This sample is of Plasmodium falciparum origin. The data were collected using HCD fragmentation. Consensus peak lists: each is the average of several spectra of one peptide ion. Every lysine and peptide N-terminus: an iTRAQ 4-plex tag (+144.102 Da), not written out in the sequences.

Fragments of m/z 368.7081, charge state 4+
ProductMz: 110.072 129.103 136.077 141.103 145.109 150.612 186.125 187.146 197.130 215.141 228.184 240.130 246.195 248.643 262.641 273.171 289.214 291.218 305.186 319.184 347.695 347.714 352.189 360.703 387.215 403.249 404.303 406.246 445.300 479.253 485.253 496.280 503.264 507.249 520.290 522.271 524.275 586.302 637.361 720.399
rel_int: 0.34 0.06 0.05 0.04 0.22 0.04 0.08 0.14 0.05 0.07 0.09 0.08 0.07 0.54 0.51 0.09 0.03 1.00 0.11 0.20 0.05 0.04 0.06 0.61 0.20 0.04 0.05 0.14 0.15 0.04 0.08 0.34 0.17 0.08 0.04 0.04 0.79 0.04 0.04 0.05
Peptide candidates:
1. QNHITITNDK	0.99
Mods: only the fixed ones
Molecular formula: C57[13C]6H106N18[15N]2O20
Monoisotopic mass: 1470.8034 Da
Peaks accounted for: 291.22 y1 | 406.25 y2 | 520.29 y3 | 273.17 b1 | 387.22 b2 | 524.28 b3 | 262.64 b3 2+ | 637.36 b4 | 319.18 b4 2+ | 503.26 y3-NH3 | 507.25 b3-NH3 | 720.40 b5-H2O | 360.70 b5-H2O 2+ | 496.28 a3 | 187.15 IT-CO internal | 197.13 IT-H2O internal | 215.14 IT internal | 110.07 imm. H | 145.11 cleaved tag